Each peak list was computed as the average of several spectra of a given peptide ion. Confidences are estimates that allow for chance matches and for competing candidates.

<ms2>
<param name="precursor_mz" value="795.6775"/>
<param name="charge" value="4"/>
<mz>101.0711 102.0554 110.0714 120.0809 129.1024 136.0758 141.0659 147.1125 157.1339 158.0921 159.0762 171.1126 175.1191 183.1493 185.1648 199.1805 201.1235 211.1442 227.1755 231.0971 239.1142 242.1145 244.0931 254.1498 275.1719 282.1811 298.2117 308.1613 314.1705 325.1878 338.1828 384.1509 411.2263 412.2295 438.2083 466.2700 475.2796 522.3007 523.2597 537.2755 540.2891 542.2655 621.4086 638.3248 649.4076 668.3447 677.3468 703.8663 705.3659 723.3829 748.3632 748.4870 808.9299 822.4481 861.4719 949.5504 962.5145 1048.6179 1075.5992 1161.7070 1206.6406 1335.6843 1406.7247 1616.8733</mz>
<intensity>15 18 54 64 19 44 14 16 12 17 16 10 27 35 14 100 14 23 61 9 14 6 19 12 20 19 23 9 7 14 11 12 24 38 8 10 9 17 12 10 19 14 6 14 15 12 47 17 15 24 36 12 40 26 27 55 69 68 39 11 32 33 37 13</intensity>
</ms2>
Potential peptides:
- LLAITHVSNVLGTEN[+0.9840]PLAEMITLAHQHGAK [confident]
Modified residues: deamidation on N15
Molecular formula: C140H231N39O43S
Source protein: Cysteine desulfurase (sufS, P77444)
Protein's organism: Escherichia coli
Residues whose order the peaks leave open: I4-H6, V7-N9, G12-N15, P16-L17, L23-A24, G28-A29
What each peak is: 147.1125 [y1], 275.1719 [y3], 412.2295 [y4], 540.2891 [y5], 677.3468 [y6], 861.4719 [y8], 962.5145 [y9], 1075.5992 [y10], 1206.6406 [y11], 1335.6843 [y12], 668.3447 [y12++], 1406.7247 [y13], 703.8663 [y13++], 1616.8733 [y15], 808.9299 [y15++], 227.1755 [b2], 298.2117 [b3], 649.4076 [b6], 949.5504 [b9], 475.2796 [b9++], 1048.6179 [b10], 1161.7070 [b11], 129.1024 [y1-H2O], 201.1235 [y2-NH3], 523.2597 [y5-NH3], 466.2700 [b9-H2O++], 822.4481 [b16-NH3++], 199.1805 [a2], 621.4086 [a6], 141.0659 [GT-H2O internal], 159.0762 [GT internal], 171.1126 [LG internal], 183.1493 [PL-CO internal], 211.1442 [PL internal], 231.0971 [TE internal], 239.1142 [TH internal], 282.1811 [PLA internal], 314.1705 [LAE internal], 338.1828 [THV internal], 411.2263 [PLAE internal], 438.2083 [HVSN internal], 542.2655 [PLAEM internal], 101.0711 [imm Q], 102.0554 [imm E], 110.0714 [imm H]

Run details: Sample source (organism): Escherichia coli. Fragmentation: HCD.